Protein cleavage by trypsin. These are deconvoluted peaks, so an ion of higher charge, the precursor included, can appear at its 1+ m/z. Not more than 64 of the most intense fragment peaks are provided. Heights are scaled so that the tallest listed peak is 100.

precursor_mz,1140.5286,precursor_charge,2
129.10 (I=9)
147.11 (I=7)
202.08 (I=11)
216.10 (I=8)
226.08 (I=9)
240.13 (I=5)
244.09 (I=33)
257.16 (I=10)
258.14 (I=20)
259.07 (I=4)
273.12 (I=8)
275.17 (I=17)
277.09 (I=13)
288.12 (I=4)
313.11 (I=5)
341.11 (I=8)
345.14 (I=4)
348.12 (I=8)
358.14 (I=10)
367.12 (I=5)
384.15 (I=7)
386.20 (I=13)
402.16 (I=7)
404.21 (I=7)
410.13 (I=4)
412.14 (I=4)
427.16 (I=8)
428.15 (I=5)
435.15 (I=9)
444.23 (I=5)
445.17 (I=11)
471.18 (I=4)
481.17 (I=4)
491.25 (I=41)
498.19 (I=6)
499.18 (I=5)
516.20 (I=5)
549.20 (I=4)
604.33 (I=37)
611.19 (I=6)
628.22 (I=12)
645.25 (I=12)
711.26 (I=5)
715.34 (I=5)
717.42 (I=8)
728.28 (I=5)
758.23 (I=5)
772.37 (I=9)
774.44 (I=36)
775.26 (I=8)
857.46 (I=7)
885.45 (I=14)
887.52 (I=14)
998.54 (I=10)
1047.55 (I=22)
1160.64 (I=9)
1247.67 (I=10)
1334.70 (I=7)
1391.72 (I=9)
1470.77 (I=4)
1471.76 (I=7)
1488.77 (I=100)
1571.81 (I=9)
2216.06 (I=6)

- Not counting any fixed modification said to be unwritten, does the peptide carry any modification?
  Yes, the peptide carries oxidation on M7 and carbamidomethylation on C13.

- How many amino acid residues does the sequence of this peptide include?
  The peptide has 21 residues.

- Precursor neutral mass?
  Evaluating 2 × (m/z − 1.00728) gives 2279.043 Da.

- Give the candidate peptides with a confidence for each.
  {"NENSAEM(+15.99)PGSSLC(+57.02)LGILSEQK": "secure"}

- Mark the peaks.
  129.10 = y1-H2O; 147.11 = y1; 202.08 = internal NS; 216.10 = a2; 226.08 = b2-H2O; 244.09 = b2; 257.16 = y2-H2O; 258.14 = y2-NH3; 259.07 = internal EM(+15.99)-H2O; 273.12 = internal NSA; 275.17 = y2; 277.09 = internal EM(+15.99); 288.12 = internal SAE; 341.11 = b3-NH3; 345.14 = internal SEQ; 348.12 = internal AEM(+15.99); 358.14 = b3; 386.20 = y3-H2O; 402.16 = internal ENSA; 404.21 = y3; 427.16 = b4-H2O; 428.15 = b4-NH3; 435.15 = internal SAEM(+15.99); 444.23 = internal LC(+57.02)LG; 445.17 = b4; 491.25 = y4; 498.19 = b5-H2O; 499.18 = b5-NH3; 516.20 = b5; 604.33 = y5; 628.22 = b6-NH3; 645.25 = b6; 717.42 = y6; 774.44 = y7; 775.26 = b7-NH3; 887.52 = y8; 1047.55 = y9; 1160.64 = y10; 1247.67 = y11; 1334.70 = y12; 1391.72 = y13; 1470.77 = y14-H2O; 1471.76 = y14-NH3; 1488.77 = y14; 1571.81 = y15-CH4SO

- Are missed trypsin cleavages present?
  None.